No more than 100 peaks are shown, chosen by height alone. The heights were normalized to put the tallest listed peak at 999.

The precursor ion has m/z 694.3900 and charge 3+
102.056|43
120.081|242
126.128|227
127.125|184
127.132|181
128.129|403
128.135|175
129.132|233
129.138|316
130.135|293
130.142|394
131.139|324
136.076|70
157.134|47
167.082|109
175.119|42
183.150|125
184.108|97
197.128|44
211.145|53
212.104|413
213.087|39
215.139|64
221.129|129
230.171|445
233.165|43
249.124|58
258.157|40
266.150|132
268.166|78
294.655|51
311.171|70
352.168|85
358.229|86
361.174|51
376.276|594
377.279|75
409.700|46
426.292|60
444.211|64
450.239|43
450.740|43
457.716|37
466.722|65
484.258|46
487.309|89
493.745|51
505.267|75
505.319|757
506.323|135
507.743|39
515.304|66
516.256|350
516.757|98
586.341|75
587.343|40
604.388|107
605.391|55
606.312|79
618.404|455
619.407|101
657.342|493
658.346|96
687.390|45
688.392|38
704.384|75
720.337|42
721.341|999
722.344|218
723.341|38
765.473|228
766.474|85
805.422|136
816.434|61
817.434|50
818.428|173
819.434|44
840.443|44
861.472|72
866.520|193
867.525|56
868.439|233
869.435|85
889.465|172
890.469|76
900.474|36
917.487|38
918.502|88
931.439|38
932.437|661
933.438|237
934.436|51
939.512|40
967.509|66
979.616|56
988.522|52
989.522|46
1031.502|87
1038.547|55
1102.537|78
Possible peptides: {"(+229.16)-QM(+15.99)TDPNVALTFLEK(+229.16)": "90%"}
Molecular formula: C87[13C]8H155N19[15N]2O28S
Theoretical neutral mass: 2080.1280 Da
Precursor mass error: +9.7 ppm
Explained intensity: 75%
Backbone bonds with an ion: 12 of 13
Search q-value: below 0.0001
Precursor neutral mass: 2080.148 Da
Fragment matches:
ion	m/z
y1	376.276
y2	505.319
y3	618.404
y4	765.473
y5	866.520
b1	358.229
b2	505.267
b3	606.312
b4	721.341
b6	932.437
b7	1031.502
b8	1102.537
y2-H2O	487.309
b4-CH4SO	657.342
b6-CH4SO	868.439
b7-CH4SO	967.509
b8-CH4SO	1038.547
internal PN-CO	184.108
internal LT-H2O	197.128
internal PN	212.104
internal DP	213.087
internal LT	215.139
internal TF-CO	221.129
internal TF	249.124
internal PNV	311.171
immonium E	102.056
immonium F	120.081
whole tag	230.171
reporter	126.128
reporter	127.125
reporter	127.132
reporter	128.129
reporter	128.135
reporter	129.132
reporter	129.138
reporter	130.135
reporter	130.142
reporter	131.139
y1 M+1	377.279
y2 M+1	506.323
y3 M+1	619.407
b4-CH4SO M+1	658.346
b4 M+1	722.344
b4 M+2	723.341
y4 M+1	766.474
y5 M+1	867.525
b6-CH4SO M+1	869.435
b6 M+1	933.438
b6 M+2	934.436
Further peaks fit a co-eluting peptide: (+229.16)-VGEATETALTC(+57.02)LVEK(+229.16), charge 3, m/z 693.72; its peaks: b3 515.304, b4 586.341, y3 604.388, b5 687.390, b6 816.434, b8 988.522

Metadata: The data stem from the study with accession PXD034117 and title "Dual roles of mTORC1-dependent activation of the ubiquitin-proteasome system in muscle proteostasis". This one is from Mus musculus. Sample details: material: skeletal muscle. Digestion: trypsin. The instrument in this experiment was Q Exactive HF.